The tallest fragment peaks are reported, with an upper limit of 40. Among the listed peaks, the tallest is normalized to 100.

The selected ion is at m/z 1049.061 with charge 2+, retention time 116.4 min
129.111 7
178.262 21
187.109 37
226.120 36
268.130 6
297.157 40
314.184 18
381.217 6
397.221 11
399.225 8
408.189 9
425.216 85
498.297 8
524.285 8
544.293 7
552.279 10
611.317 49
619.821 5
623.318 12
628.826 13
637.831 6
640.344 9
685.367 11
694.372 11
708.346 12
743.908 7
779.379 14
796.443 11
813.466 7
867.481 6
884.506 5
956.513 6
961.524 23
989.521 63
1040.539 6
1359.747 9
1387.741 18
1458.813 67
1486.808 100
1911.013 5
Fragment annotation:
- 187.109: y2 +PA
- 611.317: y6
- 708.346: b6
- 779.379: b7 +A
- 989.521: b9 +PI
- 637.831: b12^2 +PTS
- 1387.741: b13 +L
- 694.372: b13^2
- 1486.808: b14 +V
- 743.908: b14^2
- 1911.013: b18
- 297.157: y3-H2O
- 628.826: b12-H2O^2
- 685.367: b13-H2O^2
- 961.524: a9
- 1359.747: a13
- 1458.813: a14
- 226.120: int PQ
- 399.225: int IPTS
- 425.216: int PQAQ
- 498.297: int PTSLV
Assignment: GHLRDEAPIPTSLVPQAQPA - very likely, 90%
Modifications: none; Formula: C92H149N27O29; Calculated monoisotopic mass: 2096.1015 Da; Bond coverage: 7 of 19; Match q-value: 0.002; Residues whose order the peaks leave open: G1-E6, P8-I9, P10-S12, P15-Q18, P19-A20

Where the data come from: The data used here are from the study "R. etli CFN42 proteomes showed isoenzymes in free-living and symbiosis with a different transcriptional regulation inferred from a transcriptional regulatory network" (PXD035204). The sample under study is from Rhizobium etli CFN 42. Digested with trypsin. Mass spectrometer LTQ, fragmentation HCD.